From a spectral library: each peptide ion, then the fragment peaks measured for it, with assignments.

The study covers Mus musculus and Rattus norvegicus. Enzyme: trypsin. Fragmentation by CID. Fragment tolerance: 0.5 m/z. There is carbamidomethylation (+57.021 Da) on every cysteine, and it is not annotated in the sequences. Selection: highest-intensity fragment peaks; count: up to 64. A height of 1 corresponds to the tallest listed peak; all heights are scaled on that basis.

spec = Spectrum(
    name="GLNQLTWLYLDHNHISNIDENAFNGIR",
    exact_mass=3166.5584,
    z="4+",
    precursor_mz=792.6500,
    MZ=[459.2, 606.3, 607.4, 613.1, 618.1, 649.9, 675.6, 677.7, 678.5, 688.2, 697.7, 706.1, 714.2, 722.3, 726.9, 728.0, 735.7, 736.4, 741.8, 750.9, 761.6, 762.5, 816.7, 825.3, 828.5, 831.3, 842.7, 843.6, 844.7, 845.5, 849.7, 854.8, 855.5, 870.8, 878.6, 879.5, 881.8, 888.2, 889.1, 903.5, 909.3, 913.7, 918.9, 919.6, 926.3, 936.1, 945.0, 951.8, 962.0, 974.3, 975.3, 981.1, 983.6, 992.2, 994.5, 1000.0, 1000.6, 1018.4, 1019.2, 1039.9, 1066.8, 1189.1, 1246.3, 1281.8],
    i=[0.123, 0.588, 0.245, 0.130, 0.117, 0.521, 0.114, 0.291, 0.244, 0.162, 0.207, 0.142, 0.120, 0.119, 0.116, 0.125, 0.259, 0.201, 0.131, 0.128, 0.453, 0.116, 0.117, 0.163, 0.401, 0.115, 0.156, 0.178, 0.325, 0.185, 0.124, 0.583, 0.193, 0.138, 0.178, 0.129, 0.207, 0.675, 0.387, 0.164, 0.409, 0.232, 0.208, 0.236, 0.216, 0.150, 0.270, 0.188, 0.215, 0.399, 0.241, 1.000, 0.229, 0.185, 0.242, 0.437, 0.183, 0.496, 0.247, 0.130, 0.153, 0.173, 0.130, 0.187],
    annotation=["y4", "y5", "y5 13C", "", "", "", "y12(2+)", "", "", "", "", "", "", "", "", "b12(2+)", "", "", "", "", "", "", "", "", "", "", "", "", "b14-H2O(2+)", "", "", "b22(3+)", "", "", "", "", "", "", "", "", "", "", "", "", "y16(2+) or b8", "", "", "", "y24(3+)", "", "", "", "y17(2+)", "", "", "y25(3+)", "", "", "", "y18(2+)", "", "b20(2+)", "b21(2+)", "b22(2+)"]
)
Confidence: 0.99

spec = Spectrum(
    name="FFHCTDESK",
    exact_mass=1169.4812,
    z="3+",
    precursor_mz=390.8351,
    MZ=[120.0, 129.0, 147.1, 169.1, 175.1, 207.0, 216.2, 234.1, 245.1, 262.1, 267.1, 282.5, 285.2, 292.5, 306.7, 315.5, 324.4, 333.2, 338.2, 345.2, 346.2, 347.2, 348.5, 350.4, 354.5, 355.2, 356.3, 358.5, 359.3, 360.4, 361.4, 362.4, 363.3, 366.5, 404.6, 414.5, 429.7, 432.2, 438.8, 444.8, 446.1, 453.6, 455.3, 457.9, 459.3, 460.2, 468.4, 469.3, 478.2, 482.6, 485.7, 494.7, 503.4, 512.3, 513.3, 518.5, 521.5, 524.4, 526.9, 549.8, 579.4, 612.4, 739.4, 790.4],
    i=[0.190, 0.064, 0.043, 0.045, 0.064, 0.061, 0.071, 0.205, 0.040, 0.065, 0.101, 0.042, 0.119, 0.045, 0.086, 0.087, 0.047, 0.112, 0.050, 0.131, 0.046, 0.042, 0.064, 0.059, 0.491, 0.159, 0.064, 0.041, 0.066, 0.053, 0.066, 0.057, 0.109, 0.046, 0.132, 0.059, 0.064, 0.118, 0.362, 0.046, 0.060, 0.039, 0.063, 0.114, 0.076, 0.067, 0.342, 0.098, 0.131, 0.041, 0.070, 0.087, 0.139, 1.000, 0.039, 0.064, 0.040, 0.054, 0.052, 0.043, 0.047, 0.172, 0.081, 0.049],
    annotation=["F immonium", "", "y1", "", "", "", "", "y2", "", "", "a2", "", "", "", "", "", "", "", "", "y3-H2O", "", "", "", "", "", "", "", "", "", "", "", "", "y3", "", "b6(2+)", "", "", "b3", "y7(2+)", "", "", "", "", "", "", "", "", "", "y4", "", "", "", "y8-H2O(2+)", "y8(2+)", "", "", "", "", "", "", "y5", "", "y6", ""]
)
Confidence: 0.99

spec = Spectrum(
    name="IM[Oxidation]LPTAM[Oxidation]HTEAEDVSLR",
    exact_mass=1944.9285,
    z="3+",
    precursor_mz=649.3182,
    MZ=[261.1, 310.3, 374.2, 412.5, 447.9, 474.3, 507.3, 508.3, 556.5, 562.5, 563.5, 569.5, 570.5, 578.6, 586.7, 589.1, 600.9, 601.7, 603.5, 604.4, 606.9, 609.4, 610.4, 611.5, 615.6, 616.9, 620.5, 621.4, 622.3, 623.4, 677.7, 678.5, 687.9, 702.9, 718.6, 719.5, 726.6, 737.0, 738.3, 745.6, 752.5, 754.6, 755.5, 768.6, 770.7, 778.0, 787.0, 789.4, 802.7, 811.4, 812.1, 822.6, 823.4, 824.4, 825.5, 834.6, 843.5, 844.4, 867.0, 885.1, 916.9, 917.5, 918.5, 1019.6],
    i=[0.081, 0.024, 0.082, 0.024, 0.024, 0.069, 0.027, 0.043, 0.028, 0.030, 0.024, 0.025, 0.030, 0.036, 0.028, 0.027, 0.029, 0.025, 0.024, 0.042, 0.029, 0.082, 0.103, 0.050, 0.028, 0.024, 0.031, 0.023, 0.035, 0.022, 0.023, 0.023, 0.028, 0.033, 0.043, 0.025, 0.023, 0.022, 0.055, 0.022, 0.037, 0.096, 0.059, 0.026, 0.025, 0.191, 1.000, 0.037, 0.027, 0.080, 0.045, 0.027, 0.076, 0.050, 0.024, 0.092, 0.819, 0.047, 0.046, 0.022, 0.029, 0.028, 0.033, 0.023],
    annotation=["b2", "", "b3", "", "", "y4", "", "", "", "", "", "", "", "", "", "", "", "", "", "", "", "", "", "", "", "", "", "", "", "", "", "", "y12(2+)", "", "", "", "", "", "y13(2+)", "", "", "", "", "", "", "y14-H2O(2+) or b14-NH3(2+)", "y14(2+)", "y7", "", "", "", "", "", "", "", "y15-H2O(2+)", "y15(2+)", "", "", "", "y16(2+)", "", "y8", ""]
)
Confidence: 0.99

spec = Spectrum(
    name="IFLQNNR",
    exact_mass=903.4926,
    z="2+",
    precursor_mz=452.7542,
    MZ=[155.1, 173.0, 203.1, 218.1, 233.1, 242.2, 261.1, 268.1, 289.1, 311.3, 322.7, 329.2, 347.3, 348.2, 366.2, 367.0, 373.4, 374.2, 379.1, 384.4, 387.7, 389.2, 391.3, 396.2, 403.2, 407.3, 416.6, 417.3, 421.7, 425.4, 426.4, 460.4, 502.2, 513.3, 514.3, 520.4, 521.3, 531.2, 538.3, 539.4, 548.4, 599.3, 614.2, 616.3, 618.4, 619.4, 621.7, 622.4, 627.3, 633.4, 634.4, 639.4, 640.4, 644.4, 645.0, 668.4, 673.4, 674.4, 731.5, 732.5, 757.4, 774.4, 791.4, 804.5],
    i=[0.017, 0.023, 0.012, 0.011, 0.406, 0.015, 0.386, 0.024, 0.026, 0.033, 0.131, 0.025, 0.013, 0.011, 0.036, 0.017, 0.016, 0.078, 0.012, 0.012, 0.012, 0.018, 0.011, 0.129, 0.218, 0.017, 0.018, 0.016, 0.023, 0.012, 0.019, 0.015, 0.036, 0.013, 0.029, 0.018, 0.016, 0.447, 0.011, 0.011, 0.060, 0.012, 0.019, 0.012, 0.091, 0.025, 0.026, 0.011, 0.039, 0.012, 0.015, 0.017, 0.012, 1.000, 0.059, 0.011, 0.031, 0.016, 0.059, 0.025, 0.011, 0.012, 0.123, 0.013],
    annotation=["", "", "", "", "a2", "", "b2", "", "y2", "", "y5(2+)", "", "", "", "", "", "", "b3", "", "", "", "", "", "y6(2+)", "y3", "", "", "", "", "", "", "", "b4", "", "y4-NH3", "", "", "y4", "", "", "", "", "", "", "", "", "", "", "y5-NH3", "", "", "", "", "y5", "", "", "", "", "", "", "", "", "y6", ""]
)
Confidence: 0.99